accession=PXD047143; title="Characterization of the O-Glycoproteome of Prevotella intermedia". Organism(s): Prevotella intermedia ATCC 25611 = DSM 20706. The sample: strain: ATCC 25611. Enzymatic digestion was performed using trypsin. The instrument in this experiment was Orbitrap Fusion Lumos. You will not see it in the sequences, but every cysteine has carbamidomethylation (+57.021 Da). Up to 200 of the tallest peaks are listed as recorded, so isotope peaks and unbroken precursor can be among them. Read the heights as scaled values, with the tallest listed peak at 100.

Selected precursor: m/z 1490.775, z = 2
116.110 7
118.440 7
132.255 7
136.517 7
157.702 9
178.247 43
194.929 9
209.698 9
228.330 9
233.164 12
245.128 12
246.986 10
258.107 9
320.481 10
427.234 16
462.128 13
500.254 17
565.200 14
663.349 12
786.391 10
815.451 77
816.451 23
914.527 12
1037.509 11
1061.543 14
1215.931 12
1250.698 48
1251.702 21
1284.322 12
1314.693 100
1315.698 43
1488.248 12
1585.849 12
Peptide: FLSQPFTVAEQFTGIPGVM(ox)VPIEDTIK, 0.60 or something else, 0.40
Neutral mass: 2979.535 Da
Assignments:
815.451,y7
914.527,y8 +V
1061.543,y9 +M(ox)
1314.693,y12 +PGV
1585.849,y15 +TGI
1250.698,y12-CH4SO
233.164,a2
245.128,internal-PF
258.107,internal-EQ
500.254,internal-PGVM(ox)V
816.451,y7 13C
1251.702,y12-CH4SO 13C
1315.698,y12 13C